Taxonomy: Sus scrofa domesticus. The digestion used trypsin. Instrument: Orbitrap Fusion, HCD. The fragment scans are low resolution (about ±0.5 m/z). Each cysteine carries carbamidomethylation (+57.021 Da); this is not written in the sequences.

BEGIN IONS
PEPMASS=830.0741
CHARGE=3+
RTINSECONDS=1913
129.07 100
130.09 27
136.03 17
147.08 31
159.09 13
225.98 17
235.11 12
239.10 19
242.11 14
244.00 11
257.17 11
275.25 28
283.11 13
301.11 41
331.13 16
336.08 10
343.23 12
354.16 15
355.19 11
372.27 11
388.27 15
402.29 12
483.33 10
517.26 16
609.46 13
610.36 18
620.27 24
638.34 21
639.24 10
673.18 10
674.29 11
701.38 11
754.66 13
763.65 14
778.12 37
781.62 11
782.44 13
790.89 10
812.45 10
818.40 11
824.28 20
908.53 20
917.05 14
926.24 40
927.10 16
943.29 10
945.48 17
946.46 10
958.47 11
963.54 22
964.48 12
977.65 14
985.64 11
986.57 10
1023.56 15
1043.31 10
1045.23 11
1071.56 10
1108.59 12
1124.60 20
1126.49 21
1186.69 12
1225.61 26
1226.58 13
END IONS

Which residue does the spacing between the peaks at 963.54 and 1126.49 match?
It works out to 162.95, which fits tyrosine (Y) (residue mass 163.06).

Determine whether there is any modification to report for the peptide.
Modifications to report: none.

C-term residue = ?
Residue: lysine (K).

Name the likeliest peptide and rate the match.
1) ENGVTHPIDYHTTDYVEEIKK, probability 0.99

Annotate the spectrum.
* 147.08 = y1+ +K
* 275.25 = y2+ +K
* 388.27 = y3+ +I
* 517.26 = y4+ +E
* 908.53 = y7+ +YVE
* 1023.56 = y8+ +D
* 1124.60 = y9+ +T
* 1225.61 = y10+ +T
* 763.65 = y12++ +YH
* 926.24 = y15++ +PID
* 1045.23 = y17++ +TH
* 244.00 = b2+ +EN
* 301.11 = b3+ +G
* 638.34 = b6+ +VTH
* 963.54 = b9+ +PID
* 1126.49 = b10+ +Y
* 790.89 = b14++
* 129.07 = y1-H2O+
* 257.17 = y2-H2O+
* 283.11 = b3-H2O+
* 620.27 = b6-H2O+
* 945.48 = b9-H2O+
* 824.28 = prec-H2O+++
* 136.03 = imm Y
* 639.24 = b6+ M+1
* 964.48 = b9+ M+1
* 1226.58 = y10+ M+1

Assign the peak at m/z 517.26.
m/z 517.26: y4+, the last 4 residues (EIKK), charge 1+.

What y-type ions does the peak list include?
y1, y2, y3, y4, y7, y8, y9, y10, y12, y15 and y17.